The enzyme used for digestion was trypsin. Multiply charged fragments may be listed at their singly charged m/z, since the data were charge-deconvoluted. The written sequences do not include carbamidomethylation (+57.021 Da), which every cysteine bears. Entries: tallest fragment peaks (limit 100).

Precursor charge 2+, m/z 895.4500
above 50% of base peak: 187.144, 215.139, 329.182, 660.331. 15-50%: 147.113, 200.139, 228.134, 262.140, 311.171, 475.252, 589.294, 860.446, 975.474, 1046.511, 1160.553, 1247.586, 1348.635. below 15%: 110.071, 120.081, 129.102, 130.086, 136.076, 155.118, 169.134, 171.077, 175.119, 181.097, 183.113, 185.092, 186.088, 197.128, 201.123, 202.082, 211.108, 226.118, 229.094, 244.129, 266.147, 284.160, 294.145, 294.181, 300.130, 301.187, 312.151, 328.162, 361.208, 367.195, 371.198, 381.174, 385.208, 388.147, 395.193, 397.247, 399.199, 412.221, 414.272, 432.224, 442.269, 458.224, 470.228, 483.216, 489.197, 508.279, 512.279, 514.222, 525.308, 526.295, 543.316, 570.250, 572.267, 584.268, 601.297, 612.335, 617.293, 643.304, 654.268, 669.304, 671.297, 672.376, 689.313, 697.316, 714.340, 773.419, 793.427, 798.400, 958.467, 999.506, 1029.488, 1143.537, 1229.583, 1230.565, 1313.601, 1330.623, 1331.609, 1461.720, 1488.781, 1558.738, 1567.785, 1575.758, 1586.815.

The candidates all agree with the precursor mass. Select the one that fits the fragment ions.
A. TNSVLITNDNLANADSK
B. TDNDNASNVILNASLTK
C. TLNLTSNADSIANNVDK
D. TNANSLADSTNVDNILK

C

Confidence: very high, 99%
Assigned peaks: {"y1 +K": 147.113, "y2 +D": 262.140, "y3 +V": 361.208, "y4 +N": 475.252, "y5 +N": 589.294, "y6 +A": 660.331, "y7 +I": 773.419, "y8 +S": 860.446, "y9 +D": 975.474, "y10 +A": 1046.511, "y11 +N": 1160.553, "y12 +S": 1247.586, "y13 +T": 1348.635, "y14 +L": 1461.720, "y15 +N": 1575.758, "b2 +TL": 215.139, "b3 +N": 329.182, "b4 +L": 442.269, "b5 +T": 543.316, "y1-18": 129.102, "y1-17": 130.086, "y2-18": 244.129, "y4-17": 458.224, "y5-17": 572.267, "y6-17": 643.304, "y10-17": 1029.488, "y11-17": 1143.537, "y12-18": 1229.583, "y12-17": 1230.565, "y13-18": 1330.623, "y13-17": 1331.609, "y15-17": 1558.738, "b2-18": 197.128, "b3-18": 311.171, "b5-18": 525.308, "b6-18": 612.335, "b8-17": 798.400, "a2": 187.144, "a3": 301.187, "a4": 414.272, "internal SI-18": 183.113, "internal NA": 186.088, "internal LN-28": 200.139, "internal SI": 201.123, "internal SN": 202.082, "internal LN": 228.134, "internal NN": 229.094, "internal ANN": 300.130, "internal NNV": 328.162, "internal SNAD": 388.147, "internal ANNV": 399.199}